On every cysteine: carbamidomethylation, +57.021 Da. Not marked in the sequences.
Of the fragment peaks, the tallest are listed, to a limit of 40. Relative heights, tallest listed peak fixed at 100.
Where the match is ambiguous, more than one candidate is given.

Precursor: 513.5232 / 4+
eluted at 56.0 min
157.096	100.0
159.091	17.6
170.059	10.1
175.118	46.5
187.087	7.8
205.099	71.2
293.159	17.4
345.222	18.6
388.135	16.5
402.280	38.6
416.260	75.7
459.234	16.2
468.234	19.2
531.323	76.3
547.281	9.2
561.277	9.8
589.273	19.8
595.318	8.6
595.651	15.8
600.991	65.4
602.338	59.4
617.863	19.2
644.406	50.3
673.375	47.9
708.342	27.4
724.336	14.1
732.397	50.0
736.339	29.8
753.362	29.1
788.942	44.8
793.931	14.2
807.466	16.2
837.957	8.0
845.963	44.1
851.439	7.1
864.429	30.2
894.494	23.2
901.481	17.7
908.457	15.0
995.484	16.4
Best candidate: TMQNLNDRLASYLEKVR, 99%
Precursor error: +0.4 ppm
Matched intensity: 41%
Residues whose order the peaks leave open: T1-Q3, N6-D7, R8-A10, K15-V16
Fragment ions: 175.118 = y1; 205.099 = a2; 402.280 = y3; 531.323 = y4; 617.863 = y10^2; 644.406 = y5; 732.397 = y12^2; 788.942 = y13^2; 807.466 = y6; 845.963 = y14^2; 894.494 = y7; 901.481 = y15-NH3^2

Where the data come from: Taxonomy: Homo sapiens. Conditions of this sample: material: urine; method: MStern blot, Q Exactive, 75 min gradient, DDA. Fragmented using HCD.